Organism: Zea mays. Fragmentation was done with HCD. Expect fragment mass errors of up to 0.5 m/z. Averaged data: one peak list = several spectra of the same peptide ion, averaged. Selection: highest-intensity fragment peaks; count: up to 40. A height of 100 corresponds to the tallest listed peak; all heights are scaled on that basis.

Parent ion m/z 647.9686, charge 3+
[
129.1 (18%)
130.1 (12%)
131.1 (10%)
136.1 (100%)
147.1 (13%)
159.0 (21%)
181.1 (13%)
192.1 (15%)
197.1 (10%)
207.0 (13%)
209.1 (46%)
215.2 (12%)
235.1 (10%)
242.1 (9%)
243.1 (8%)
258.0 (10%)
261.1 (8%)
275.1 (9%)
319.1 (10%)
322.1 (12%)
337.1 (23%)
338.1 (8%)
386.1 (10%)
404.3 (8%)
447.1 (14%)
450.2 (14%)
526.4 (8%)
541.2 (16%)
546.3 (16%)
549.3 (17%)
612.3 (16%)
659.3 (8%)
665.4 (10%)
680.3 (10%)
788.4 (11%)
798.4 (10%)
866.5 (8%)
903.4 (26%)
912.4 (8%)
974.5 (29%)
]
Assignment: AHQLVMEGYN[+0.9840]WAHEQK
Match confidence: confident, 99%
Other candidates: none close
Bond coverage: 12 of 15 | Residues the ladder does not order: A1-H2, E7-G8, Y9-N10
Fragment matches:
imm. Y	136.1
y1	147.1
imm. W	159.0
a2	181.1
b2	209.1
y2	275.1
b3-H2O	319.1
b3	337.1
y3-H2O	386.1
y3	404.3
b4	450.2
y4	541.2
b5	549.3
y5	612.3
b6	680.3
y6	798.4
b8	866.5